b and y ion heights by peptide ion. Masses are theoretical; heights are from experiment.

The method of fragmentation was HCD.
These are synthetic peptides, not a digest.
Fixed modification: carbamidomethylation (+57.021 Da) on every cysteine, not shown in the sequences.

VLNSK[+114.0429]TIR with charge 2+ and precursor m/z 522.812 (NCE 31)
175.119: 7 <y(1)>
213.160: 17 <b(2)>
288.203: 3 <y(2)>
327.203: 3 <b(3)>
359.714: 4 <y(5)²⁺>
389.251: 11 <y(3)>
416.735: 9 <y(6)²⁺>
473.277: 11 <y(7)²⁺>
631.389: 9 <y(4)>
718.421: 27 <y(5)>
832.464: 100 <y(6)>
945.548: 13 <y(7)>

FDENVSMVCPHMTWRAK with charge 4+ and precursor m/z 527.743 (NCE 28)
147.113: 15 <y(1)>
218.150: 2 <y(2)>
221.131: 11 <y(5)³⁺>
263.103: 24 <b(2)>
392.145: 12 <b(3)>
429.215: 7 <y(10)³⁺>
465.242: 34 <y(7)²⁺>
472.895: 3 <y(11)³⁺>
506.188: 48 <b(4)>
513.769: 63 <y(8)²⁺>
560.330: 5 <y(4)>
593.784: 55 <y(9)²⁺>
605.257: 26 <b(5)>
643.318: 90 <y(10)²⁺>
661.378: 16 <y(5)>
692.289: 6 <b(6)>
708.839: 100 <y(11)²⁺>
752.354: 83 <y(12)²⁺>
792.419: 16 <y(6)>
823.329: 2 <b(7)>
929.477: 3 <y(7)>
1026.530: 27 <y(8)>
1186.561: 2 <y(9)>

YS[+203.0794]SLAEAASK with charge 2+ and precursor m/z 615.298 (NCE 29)
234.145: 13 <y(2)>
305.182: 21 <y(3)>
376.219: 84 <y(4)>
505.262: 58 <y(5)>
576.299: 76 <y(6)>
689.383: 28 <y(7)>
776.415: 100 <y(8)>

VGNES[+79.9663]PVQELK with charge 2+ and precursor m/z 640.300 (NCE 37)
147.113: 87 <y(1)>
157.097: 31 <b(2)>
260.197: 63 <y(2)>
271.140: 24 <b(3)>
389.239: 29 <y(3)>
517.298: 64 <y(4)>
616.366: 18 <y(5)>
713.419: 100 <y(6)>
880.418: 13 <y(7)>
1180.525: 7 <y(10)>

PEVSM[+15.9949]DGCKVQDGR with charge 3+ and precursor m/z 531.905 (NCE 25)
227.103: 38 <b(2)>
232.140: 38 <y(2)>
326.171: 12 <b(3)>
460.224: 31 <y(8)²⁺>
475.226: 12 <y(4)>
560.238: 6 <b(5)>
574.294: 12 <y(5)>
634.772: 38 <y(11)²⁺>
675.265: 12 <b(6)>
681.787: 38 <b(12)²⁺>
684.306: 100 <y(12)²⁺>
748.827: 44 <y(13)²⁺>

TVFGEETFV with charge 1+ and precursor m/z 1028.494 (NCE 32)
201.123: 100 <b(2)>
265.155: 41 <y(2)>
348.192: 42 <b(3)>
366.202: 14 <y(3)>
405.213: 34 <b(4)>
534.256: 47 <b(5)>
663.298: 33 <b(6)>
764.346: 18 <b(7)>
828.377: 9 <y(7)>
911.415: 6 <b(8)>

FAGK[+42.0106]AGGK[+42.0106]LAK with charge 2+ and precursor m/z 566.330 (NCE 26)
147.113: 16 <y(1)>
218.150: 9 <y(2)>
219.113: 28 <b(2)>
276.134: 4 <b(3)>
331.234: 7 <y(3)>
428.766: 11 <y(8)²⁺>
446.240: 23 <b(4)>
457.277: 28 <y(9)²⁺>
492.795: 12 <y(10)²⁺>
517.277: 11 <b(5)>
558.361: 8 <y(5)>
574.298: 1 <b(6)>
615.382: 67 <y(6)>
686.420: 100 <y(7)>
801.425: 4 <b(8)>
856.525: 8 <y(8)>
913.547: 58 <y(9)>
984.584: 9 <y(10)>
985.547: 6 <b(10)>

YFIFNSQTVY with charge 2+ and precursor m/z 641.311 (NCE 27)
182.081: 100 <y(1)>
281.150: 16 <y(2)>
311.139: 48 <b(2)>
382.197: 5 <y(3)>
424.223: 15 <b(3)>
571.292: 7 <b(4)>
685.334: 9 <b(5)>
772.366: 12 <b(6)>
900.425: 9 <b(7)>
1001.473: 21 <b(8)>
1100.541: 4 <b(9)>